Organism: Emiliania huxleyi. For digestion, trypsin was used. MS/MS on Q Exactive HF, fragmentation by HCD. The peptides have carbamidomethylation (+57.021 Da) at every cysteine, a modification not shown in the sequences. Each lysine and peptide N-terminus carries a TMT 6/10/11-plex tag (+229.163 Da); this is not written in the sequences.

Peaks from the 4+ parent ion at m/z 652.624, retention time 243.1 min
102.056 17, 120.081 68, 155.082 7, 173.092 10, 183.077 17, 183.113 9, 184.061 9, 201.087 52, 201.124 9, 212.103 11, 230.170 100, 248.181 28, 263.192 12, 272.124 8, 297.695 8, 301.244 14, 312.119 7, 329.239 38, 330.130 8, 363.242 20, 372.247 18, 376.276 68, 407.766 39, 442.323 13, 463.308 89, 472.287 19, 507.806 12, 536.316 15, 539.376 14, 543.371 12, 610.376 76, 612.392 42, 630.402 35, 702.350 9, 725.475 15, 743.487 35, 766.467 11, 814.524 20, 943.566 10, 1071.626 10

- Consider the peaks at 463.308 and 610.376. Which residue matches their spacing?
  The residue matching the gap of 147.068 is phenylalanine (F), residue mass 147.068.

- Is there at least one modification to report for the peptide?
  Negative.

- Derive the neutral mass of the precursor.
  Take the m/z, subtract 1.00728, multiply what remains by 4, and you get 2606.467 Da.

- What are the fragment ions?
  376.28 y1 | 463.31 y2 | 610.38 y3 | 766.47 y5 | 329.24 b1 | 442.32 b2 | 543.37 b3 | 630.40 b4 | 743.49 b5 | 814.52 b6 | 943.57 b7 | 1071.63 b9 | 612.39 b4-H2O | 725.48 b5-H2O | 301.24 a1 | 173.09 internal AE-CO | 183.08 internal AE-H2O | 183.11 internal SL-H2O | 201.09 internal AE | 201.12 internal SL | 272.12 internal AEA | 312.12 internal AEE-H2O | 330.13 internal AEE | 102.06 Imm-E | 120.08 Imm-F | 230.17 cleaved tag

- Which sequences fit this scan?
  VLTSLAEAGVLSAAEEAGVFSK
Posterior probability: 99%

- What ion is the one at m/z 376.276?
  The identity of the m/z 376.276 peak is y1: the last residue (K), charge 1+.

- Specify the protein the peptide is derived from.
  CNNM transmembrane domain-containing protein (EHUX00137_LOCUS25544, A0A7S3WK05), residues 74 to 95; the same sequence is also encoded elsewhere (other genes: 1).

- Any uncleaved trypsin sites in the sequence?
  No missed cleavages.